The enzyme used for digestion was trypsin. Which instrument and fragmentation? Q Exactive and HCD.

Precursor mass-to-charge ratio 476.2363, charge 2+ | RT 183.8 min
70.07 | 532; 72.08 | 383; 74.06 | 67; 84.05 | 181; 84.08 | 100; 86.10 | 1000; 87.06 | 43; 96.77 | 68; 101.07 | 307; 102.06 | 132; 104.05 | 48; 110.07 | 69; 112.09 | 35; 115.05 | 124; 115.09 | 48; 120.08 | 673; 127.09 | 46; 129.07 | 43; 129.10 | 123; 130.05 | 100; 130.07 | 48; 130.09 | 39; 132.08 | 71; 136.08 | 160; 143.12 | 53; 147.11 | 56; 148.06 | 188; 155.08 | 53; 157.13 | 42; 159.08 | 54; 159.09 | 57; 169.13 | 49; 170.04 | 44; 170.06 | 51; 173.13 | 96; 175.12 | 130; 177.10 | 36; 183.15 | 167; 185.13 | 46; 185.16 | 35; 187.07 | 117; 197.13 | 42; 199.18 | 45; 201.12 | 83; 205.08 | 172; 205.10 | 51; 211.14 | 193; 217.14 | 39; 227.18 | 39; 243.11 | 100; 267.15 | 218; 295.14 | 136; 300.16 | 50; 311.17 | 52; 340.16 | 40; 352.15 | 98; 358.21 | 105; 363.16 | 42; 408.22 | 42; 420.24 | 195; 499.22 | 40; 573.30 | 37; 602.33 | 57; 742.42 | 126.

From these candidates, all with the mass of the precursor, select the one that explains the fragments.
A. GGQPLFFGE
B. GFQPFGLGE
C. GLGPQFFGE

A (GGQPLFFGE).

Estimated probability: 99%
What each peak is:
* 70.07 = immonium P
* 84.05 = immonium E-18
* 86.10 = immonium L/I
* 87.06 = a2
* 101.07 = immonium Q
* 102.06 = immonium E
* 115.05 = b2
* 120.08 = immonium F
* 130.05 = y1-18
* 148.06 = y1
* 177.10 = internal FG-28
* 183.15 = internal PL-28
* 187.07 = y2-18
* 205.08 = y2
* 205.10 = internal FG
* 211.14 = internal PL
* 243.11 = b3
* 267.15 = internal FF-28
* 295.14 = internal FF
* 340.16 = b4
* 352.15 = y3
* 358.21 = internal PLF
* 408.22 = internal LFF
* 499.22 = y4